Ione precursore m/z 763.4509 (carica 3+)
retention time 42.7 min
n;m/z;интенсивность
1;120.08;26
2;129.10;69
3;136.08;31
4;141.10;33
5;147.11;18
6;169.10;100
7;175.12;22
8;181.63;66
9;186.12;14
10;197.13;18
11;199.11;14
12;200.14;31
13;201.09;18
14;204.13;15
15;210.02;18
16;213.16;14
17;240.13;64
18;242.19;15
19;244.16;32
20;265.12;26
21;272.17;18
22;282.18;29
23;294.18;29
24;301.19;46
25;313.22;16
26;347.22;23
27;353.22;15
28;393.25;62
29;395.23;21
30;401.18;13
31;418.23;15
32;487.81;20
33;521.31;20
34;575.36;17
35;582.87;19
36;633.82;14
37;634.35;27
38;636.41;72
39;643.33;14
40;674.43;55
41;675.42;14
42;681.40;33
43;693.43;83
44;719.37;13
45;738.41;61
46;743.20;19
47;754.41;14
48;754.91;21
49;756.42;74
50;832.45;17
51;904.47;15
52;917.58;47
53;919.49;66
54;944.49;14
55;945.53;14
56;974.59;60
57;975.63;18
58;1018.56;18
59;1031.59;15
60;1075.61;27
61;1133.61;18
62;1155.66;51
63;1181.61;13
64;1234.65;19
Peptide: LKAE(cam)PAAPPVTPAAPALPPVVPK (25%)
Precursor neutral mass: 2287.331 Da
Identified fragments: 147.11: y1, 244.16: y2, 636.41: y6, 917.58: y9, 242.19: b2, 313.22: b3, 738.41: b7, 418.23: b8++, 1031.59: b10, 129.10: y1-H2O

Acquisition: The analysed material came from Mus musculus. Recorded for this sample: material: keratinocytes; genotype: Cre-inducible TurboID-MAP3K1 transgenic. Digestion protease: trypsin. Acquisition details: instrument Orbitrap Eclipse, fragmentation HCD.